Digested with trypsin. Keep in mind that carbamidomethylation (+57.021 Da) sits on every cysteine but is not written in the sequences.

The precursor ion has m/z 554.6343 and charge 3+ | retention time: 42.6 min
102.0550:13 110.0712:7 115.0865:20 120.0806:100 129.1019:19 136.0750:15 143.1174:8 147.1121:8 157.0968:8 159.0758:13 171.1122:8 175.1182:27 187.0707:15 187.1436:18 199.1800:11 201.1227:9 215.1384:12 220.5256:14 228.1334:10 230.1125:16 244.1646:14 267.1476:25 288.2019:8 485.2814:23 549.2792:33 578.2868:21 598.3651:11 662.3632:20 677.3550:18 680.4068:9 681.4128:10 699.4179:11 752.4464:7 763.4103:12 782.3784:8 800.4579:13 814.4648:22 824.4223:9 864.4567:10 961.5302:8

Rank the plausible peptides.
GETQILGVTTLNM(ox)LR
P(correct): 0.99

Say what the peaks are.
y4: 549.28
y1: 175.12
y4-CH4SO: 485.28
y5: 662.36
b2: 187.07
a2: 159.08
imm(E): 102.06
y7-CH4SO: 800.46
y6: 763.41
y5-CH4SO: 598.37
y7: 864.46
y2: 288.20

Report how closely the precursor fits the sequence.
The m/z should be 554.6345 in theory, so the error is -0.4 ppm.

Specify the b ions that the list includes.
b2.